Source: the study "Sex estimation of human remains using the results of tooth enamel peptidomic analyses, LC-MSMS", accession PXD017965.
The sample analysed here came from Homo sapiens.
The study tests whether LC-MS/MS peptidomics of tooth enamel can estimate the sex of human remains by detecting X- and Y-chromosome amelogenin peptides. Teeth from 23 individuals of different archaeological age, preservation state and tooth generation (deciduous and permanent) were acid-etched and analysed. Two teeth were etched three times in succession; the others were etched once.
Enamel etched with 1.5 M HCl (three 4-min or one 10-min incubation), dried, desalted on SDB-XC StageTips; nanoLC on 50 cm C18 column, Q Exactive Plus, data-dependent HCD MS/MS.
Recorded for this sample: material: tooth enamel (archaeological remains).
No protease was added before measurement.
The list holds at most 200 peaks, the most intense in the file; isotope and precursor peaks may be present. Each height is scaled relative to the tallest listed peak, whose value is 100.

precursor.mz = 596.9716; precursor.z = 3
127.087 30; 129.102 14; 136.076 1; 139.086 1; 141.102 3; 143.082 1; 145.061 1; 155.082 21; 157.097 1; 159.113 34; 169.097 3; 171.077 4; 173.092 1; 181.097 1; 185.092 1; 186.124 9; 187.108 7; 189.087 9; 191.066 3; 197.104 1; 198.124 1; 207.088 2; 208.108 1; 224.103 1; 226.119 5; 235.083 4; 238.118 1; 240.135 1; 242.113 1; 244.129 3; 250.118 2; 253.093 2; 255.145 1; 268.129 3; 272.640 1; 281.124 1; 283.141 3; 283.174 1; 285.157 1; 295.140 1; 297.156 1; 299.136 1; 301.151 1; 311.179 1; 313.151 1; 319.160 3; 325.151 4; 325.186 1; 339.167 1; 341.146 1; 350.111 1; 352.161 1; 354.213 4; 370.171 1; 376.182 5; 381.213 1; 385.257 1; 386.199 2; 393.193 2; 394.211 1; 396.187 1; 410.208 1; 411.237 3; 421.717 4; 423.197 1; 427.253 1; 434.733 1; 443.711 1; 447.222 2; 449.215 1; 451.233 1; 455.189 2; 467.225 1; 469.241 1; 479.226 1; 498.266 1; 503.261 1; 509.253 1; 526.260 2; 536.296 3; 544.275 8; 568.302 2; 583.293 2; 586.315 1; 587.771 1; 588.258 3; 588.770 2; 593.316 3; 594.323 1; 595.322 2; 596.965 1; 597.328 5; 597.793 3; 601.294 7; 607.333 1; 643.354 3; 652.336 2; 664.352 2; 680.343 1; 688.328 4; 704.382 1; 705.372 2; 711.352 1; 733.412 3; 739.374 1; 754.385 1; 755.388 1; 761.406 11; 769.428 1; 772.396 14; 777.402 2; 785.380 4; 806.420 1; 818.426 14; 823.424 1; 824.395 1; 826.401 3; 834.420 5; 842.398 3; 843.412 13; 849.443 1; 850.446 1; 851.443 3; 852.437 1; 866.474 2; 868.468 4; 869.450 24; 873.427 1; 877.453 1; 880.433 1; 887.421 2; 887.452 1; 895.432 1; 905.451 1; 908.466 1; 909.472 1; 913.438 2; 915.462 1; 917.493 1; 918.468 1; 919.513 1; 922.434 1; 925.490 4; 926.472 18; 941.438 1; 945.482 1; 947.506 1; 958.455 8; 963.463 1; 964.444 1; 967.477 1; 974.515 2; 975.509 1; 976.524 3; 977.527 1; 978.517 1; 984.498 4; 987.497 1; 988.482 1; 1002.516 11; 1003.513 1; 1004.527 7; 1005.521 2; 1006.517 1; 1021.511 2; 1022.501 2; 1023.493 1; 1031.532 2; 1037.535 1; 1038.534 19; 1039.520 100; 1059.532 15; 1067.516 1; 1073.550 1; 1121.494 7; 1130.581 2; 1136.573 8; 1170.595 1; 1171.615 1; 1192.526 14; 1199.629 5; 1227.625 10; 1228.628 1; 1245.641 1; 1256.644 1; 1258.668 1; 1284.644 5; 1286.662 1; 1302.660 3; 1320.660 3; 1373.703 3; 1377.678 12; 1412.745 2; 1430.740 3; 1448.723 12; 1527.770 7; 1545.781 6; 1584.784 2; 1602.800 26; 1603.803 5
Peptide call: SVGPAGPRGPAGPSGPAGKDG
Estimated confidence: 0.99
Alternative assignments: none close
PTMs: none; Mass error: +0.8 ppm; Share of listed intensity explained: 31%; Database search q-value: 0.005; Taxon: Homo sapiens; Neutral mass: 1787.893 Da; Stretches of unproven order: P7-R8, G9-P10, D20-G21
Peak labels: a2 = 159.113; b2-18 = 169.097; b2 = 187.108; y2 = 191.066; int. GPS-18 = 224.103; b3-18 = 226.119; int. GPS = 242.113; b3 = 244.129; y6^2+ = 272.640; int. GPAG = 283.141; int. GPSG = 299.136; y7^2+ = 301.151; int. AGPS = 313.151; y3 = 319.160; int. VGPA = 325.186; int. PSGP = 339.167; int. PAGK = 354.213; y4 = 376.182; y9^2+ = 393.193; b5-18 = 394.211; y5 = 447.222; b6-18 = 451.233; int. PAGPSG = 467.225; b6 = 469.241; y6-18 = 526.260; int. PAGPRG = 536.296; y6 = 544.275; y7 = 601.294; y16-18^2+ = 680.343; y8 = 688.328; b8-18 = 704.382; b8-17 = 705.372; b9-18 = 761.406; y9 = 785.380; y10-18 = 824.395; y10 = 842.398; y20^2+ = 851.443; y11-18 = 895.432; y11 = 913.438; a11 = 919.513; b11 = 947.506; b12-17 = 987.497; b12 = 1004.527; b12 iso1 = 1005.521; b12 iso2 = 1006.517; y13 = 1067.516; b14-18 = 1170.595; b15-18 = 1227.625; b15-18 iso1 = 1228.628; b15 = 1245.641; y15-18 = 1302.660; y15 = 1320.660; y16 = 1377.678; y17 = 1448.723; y18-18 = 1527.770; y18 = 1545.781; y19-18 = 1584.784; y19 = 1602.800; y19 iso1 = 1603.803